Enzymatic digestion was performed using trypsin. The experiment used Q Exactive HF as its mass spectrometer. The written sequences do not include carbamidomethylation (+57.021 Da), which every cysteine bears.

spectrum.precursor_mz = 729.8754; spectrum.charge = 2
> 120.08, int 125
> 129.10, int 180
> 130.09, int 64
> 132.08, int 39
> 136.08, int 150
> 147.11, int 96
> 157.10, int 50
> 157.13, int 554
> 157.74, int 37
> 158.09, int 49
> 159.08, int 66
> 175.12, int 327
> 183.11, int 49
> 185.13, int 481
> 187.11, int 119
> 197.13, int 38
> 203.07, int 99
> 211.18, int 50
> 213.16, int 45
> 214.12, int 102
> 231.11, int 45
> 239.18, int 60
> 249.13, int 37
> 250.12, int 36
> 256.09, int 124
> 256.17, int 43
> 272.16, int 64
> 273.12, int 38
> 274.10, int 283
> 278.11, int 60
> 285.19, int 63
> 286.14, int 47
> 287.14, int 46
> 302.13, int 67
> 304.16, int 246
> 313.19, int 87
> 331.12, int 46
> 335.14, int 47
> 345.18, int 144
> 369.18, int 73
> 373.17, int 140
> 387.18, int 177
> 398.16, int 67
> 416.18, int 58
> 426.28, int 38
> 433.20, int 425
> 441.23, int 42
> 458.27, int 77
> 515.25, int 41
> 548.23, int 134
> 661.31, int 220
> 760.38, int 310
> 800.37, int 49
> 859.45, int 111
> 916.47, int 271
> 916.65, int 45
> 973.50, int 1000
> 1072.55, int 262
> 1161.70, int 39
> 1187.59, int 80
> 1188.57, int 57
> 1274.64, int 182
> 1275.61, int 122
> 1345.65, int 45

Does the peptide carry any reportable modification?
Modifications to report: none.

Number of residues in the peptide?
14 residues.

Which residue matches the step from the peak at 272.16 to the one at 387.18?
The two peaks differ by 115.02; this matches aspartate (D), residue mass 115.03.

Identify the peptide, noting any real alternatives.
IASDVGGVVLDEER (99%)

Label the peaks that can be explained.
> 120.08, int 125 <unknown>
> 129.10, int 180 <internal-VG-28>
> 130.09, int 64 <unknown>
> 132.08, int 39 <unknown>
> 136.08, int 150 <unknown>
> 147.11, int 96 <unknown>
> 157.10, int 50 <internal-VG>
> 157.13, int 554 <a2>
> 157.74, int 37 <unknown>
> 158.09, int 49 <y1-17>
> 159.08, int 66 <internal-AS>
> 175.12, int 327 <y1>
> 183.11, int 49 <unknown>
> 185.13, int 481 <b2>
> 187.11, int 119 <unknown>
> 197.13, int 38 <unknown>
> 203.07, int 99 <internal-SD>
> 211.18, int 50 <unknown>
> 213.16, int 45 <internal-VL>
> 214.12, int 102 <internal-VGG>
> 231.11, int 45 <unknown>
> 239.18, int 60 <unknown>
> 249.13, int 37 <unknown>
> 250.12, int 36 <unknown>
> 256.09, int 124 <internal-ASD-18>
> 256.17, int 43 <internal-GVV>
> 272.16, int 64 <b3>
> 273.12, int 38 <unknown>
> 274.10, int 283 <internal-ASD>
> 278.11, int 60 <unknown>
> 285.19, int 63 <unknown>
> 286.14, int 47 <unknown>
> 287.14, int 46 <y2-17>
> 302.13, int 67 <internal-SDV>
> 304.16, int 246 <y2>
> 313.19, int 87 <internal-VGGV>
> 331.12, int 46 <unknown>
> 335.14, int 47 <unknown>
> 345.18, int 144 <unknown>
> 369.18, int 73 <b4-18>
> 373.17, int 140 <internal-ASDV>
> 387.18, int 177 <b4>
> 398.16, int 67 <unknown>
> 416.18, int 58 <y3-17>
> 426.28, int 38 <unknown>
> 433.20, int 425 <y3>
> 441.23, int 42 <unknown>
> 458.27, int 77 <unknown>
> 515.25, int 41 <unknown>
> 548.23, int 134 <y4>
> 661.31, int 220 <y5>
> 760.38, int 310 <y6>
> 800.37, int 49 <unknown>
> 859.45, int 111 <y7>
> 916.47, int 271 <y8>
> 916.65, int 45 <unknown>
> 973.50, int 1000 <y9>
> 1072.55, int 262 <y10>
> 1161.70, int 39 <unknown>
> 1187.59, int 80 <y11>
> 1188.57, int 57 <unknown>
> 1274.64, int 182 <unknown>
> 1275.61, int 122 <unknown>
> 1345.65, int 45 <y13>

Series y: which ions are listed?
y1, y2, y3, y4, y5, y6, y7, y8, y9, y10, y11 and y13.

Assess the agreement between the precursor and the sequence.
0.0 ppm, based on a calculated m/z of 729.8754.

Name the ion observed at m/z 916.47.
The m/z 916.47 peak is y8, meaning the last 8 residues (GVVLDEER), charge 1+.